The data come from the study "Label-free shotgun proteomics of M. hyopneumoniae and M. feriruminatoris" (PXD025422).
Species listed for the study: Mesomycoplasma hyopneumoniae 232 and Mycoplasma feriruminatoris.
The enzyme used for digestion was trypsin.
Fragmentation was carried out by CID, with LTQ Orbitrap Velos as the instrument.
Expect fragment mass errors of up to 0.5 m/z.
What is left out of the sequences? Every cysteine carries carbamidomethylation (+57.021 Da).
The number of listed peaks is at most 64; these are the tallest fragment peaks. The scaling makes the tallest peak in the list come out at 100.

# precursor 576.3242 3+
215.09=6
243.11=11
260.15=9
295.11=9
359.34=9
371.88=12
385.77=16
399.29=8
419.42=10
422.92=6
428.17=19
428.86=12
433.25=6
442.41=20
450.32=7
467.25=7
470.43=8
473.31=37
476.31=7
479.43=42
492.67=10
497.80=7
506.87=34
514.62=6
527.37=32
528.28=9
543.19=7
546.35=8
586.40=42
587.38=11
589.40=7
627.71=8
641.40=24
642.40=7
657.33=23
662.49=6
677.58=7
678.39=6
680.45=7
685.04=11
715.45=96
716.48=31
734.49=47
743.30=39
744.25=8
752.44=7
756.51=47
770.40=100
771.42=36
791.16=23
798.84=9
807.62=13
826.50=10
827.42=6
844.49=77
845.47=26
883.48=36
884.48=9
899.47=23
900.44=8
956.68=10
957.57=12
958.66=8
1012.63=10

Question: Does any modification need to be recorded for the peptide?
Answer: Negative.

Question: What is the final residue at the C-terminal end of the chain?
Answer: Residue: lysine (K).

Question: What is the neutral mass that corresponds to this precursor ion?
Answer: The m/z less the proton mass (1.00728), all multiplied by 3, is 1725.951 Da.

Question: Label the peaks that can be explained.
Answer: y2 260.15, y3 359.34, y4 473.31, y5 586.40, y6 715.45, y7 844.49, y7++ 422.92, y8 957.57, y8++ 479.43, y12++ 743.30, y13++ 807.62, b2 243.11, b3 399.29, b5 641.40, b6 770.40, b6++ 385.77, b7 883.48, b7++ 442.41, b8 1012.63, b8++ 506.87, b10++ 627.71, b11++ 685.04, b12++ 734.49, b13++ 791.16, y7-H2O 826.50, y8-H2O++ 470.43, b6-H2O 752.44, b7-H2O++ 433.25, b8-H2O++ 497.80, a2 215.09, y5 M+1 587.38, b5 M+1 642.40, y6 M+1 716.48, b6 M+1 771.42, y7 M+1 845.47, b7 M+1 884.48, y8 M+1 958.66

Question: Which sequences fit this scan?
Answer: IERELEIEELNVIK
Certainty: 99%